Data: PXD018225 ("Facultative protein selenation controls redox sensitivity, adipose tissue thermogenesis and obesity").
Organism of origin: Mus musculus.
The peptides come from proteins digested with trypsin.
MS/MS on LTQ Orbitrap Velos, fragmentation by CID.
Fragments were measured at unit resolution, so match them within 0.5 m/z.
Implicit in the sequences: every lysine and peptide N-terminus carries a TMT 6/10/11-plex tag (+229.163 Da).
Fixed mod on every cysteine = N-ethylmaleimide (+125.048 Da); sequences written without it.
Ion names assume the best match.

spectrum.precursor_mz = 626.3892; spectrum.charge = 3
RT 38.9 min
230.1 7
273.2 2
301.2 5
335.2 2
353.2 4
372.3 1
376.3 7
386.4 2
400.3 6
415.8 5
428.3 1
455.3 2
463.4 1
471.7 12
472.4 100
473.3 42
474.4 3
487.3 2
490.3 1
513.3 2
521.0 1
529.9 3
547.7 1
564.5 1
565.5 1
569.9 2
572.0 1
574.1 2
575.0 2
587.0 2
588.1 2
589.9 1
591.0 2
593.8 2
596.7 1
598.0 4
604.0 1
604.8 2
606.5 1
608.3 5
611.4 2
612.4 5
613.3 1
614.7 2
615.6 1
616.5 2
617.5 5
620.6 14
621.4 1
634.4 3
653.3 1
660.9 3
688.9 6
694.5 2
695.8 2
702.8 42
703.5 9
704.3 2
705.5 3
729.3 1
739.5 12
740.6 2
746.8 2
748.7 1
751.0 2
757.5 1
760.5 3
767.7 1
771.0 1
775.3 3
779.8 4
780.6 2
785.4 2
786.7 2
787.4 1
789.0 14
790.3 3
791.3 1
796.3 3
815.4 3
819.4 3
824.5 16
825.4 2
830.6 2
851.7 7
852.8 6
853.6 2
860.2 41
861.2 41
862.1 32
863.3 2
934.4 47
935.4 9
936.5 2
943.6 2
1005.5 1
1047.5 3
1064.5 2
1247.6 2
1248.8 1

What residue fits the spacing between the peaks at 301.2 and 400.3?
The peaks are 99.1 apart, matching valine (V) with residue mass 99.1.

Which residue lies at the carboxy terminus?
Lysine, symbol K.

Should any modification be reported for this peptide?
No.

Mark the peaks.
y1 376.3
y2 473.3
y3 830.6
y3++ 415.8
y4++ 472.4
y5++ 529.9
y6++ 587.0
y8++ 695.8
y9++ 739.5
y10++ 789.0
b1 301.2
b2 400.3
b3 487.3
b4 634.4
b5 705.5
b5++ 353.2
b6 819.4
b7 934.4
b8 1047.5
b9++ 702.8
parent-H2O+++ 620.6
y2 isotope 474.4
b7 isotope 935.4

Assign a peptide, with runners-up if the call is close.
AVSFANDLKPK [confident, 99%]